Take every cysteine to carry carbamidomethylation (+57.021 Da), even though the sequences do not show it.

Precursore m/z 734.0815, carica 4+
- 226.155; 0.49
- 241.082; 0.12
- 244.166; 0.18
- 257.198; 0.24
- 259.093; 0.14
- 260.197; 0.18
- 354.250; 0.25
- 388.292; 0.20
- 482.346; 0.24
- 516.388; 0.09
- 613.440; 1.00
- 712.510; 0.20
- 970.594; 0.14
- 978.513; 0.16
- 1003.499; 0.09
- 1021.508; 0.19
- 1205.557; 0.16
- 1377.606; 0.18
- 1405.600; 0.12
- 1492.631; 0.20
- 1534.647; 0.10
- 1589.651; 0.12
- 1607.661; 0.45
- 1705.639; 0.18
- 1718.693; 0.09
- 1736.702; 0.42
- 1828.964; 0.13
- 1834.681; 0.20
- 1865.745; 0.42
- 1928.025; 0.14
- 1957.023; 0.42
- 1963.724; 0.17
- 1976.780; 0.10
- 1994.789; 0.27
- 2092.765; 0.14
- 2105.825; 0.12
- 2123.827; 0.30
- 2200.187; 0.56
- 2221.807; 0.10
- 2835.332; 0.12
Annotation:
- 260.197: y2 +KL
- 388.292: y3 +K
- 516.388: y4 +K
- 613.440: y5 +P
- 712.510: y6 +V
- 970.594: y8 +EE
- 1021.508: b8
- 1705.639: b14
- 1834.681: b15 +E
- 1963.724: b16 +E
- 2092.765: b17 +E
- 2221.807: b18 +E
- 1003.499: b8-H2O
- 1205.557: b10-H3PO4
- 1377.606: b12-H3PO4
- 1492.631: b13-H3PO4
- 1607.661: b14-H3PO4
- 1736.702: b15-H3PO4
- 1865.745: b16-H3PO4
- 1994.789: b17-H3PO4
- 2123.827: b18-H3PO4
- 226.155: int(PK)
- 241.082: int(EE-H2O)
- 257.198: int(KK)
- 259.093: int(EE)
- 354.250: int(PKK)
- 482.346: int(PKKK)
Best candidate: SDKRKQYDS(ph)DGDDDEEEEVPKKKL
Estimated probability: 0.80
Competing matches: S(ph)DKRKQYDSDGDDDEEEEVPKKKL (confidence 0.10)

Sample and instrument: Sample origin: Caenorhabditis elegans. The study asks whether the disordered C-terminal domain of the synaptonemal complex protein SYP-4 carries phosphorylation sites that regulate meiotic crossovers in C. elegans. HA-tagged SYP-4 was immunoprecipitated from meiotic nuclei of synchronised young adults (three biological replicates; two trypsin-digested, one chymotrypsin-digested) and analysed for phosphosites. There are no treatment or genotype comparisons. Sample details: strain: syp-4::ha(ie29); gfp::cosa-1(meIs8); genotype: HA-tagged SYP-4, GFP-tagged COSA-1; material: meiotic nuclei from germline; time: young adult (48 hours after L1); medium: peptone-enriched nematode growth medium with E. coli OP50; treatment: bait: anti-HA antibody (SYP-4::HA); extract: anti-HA immunoprecipitation, in-gel digestion. Proteolysis: chymotrypsin.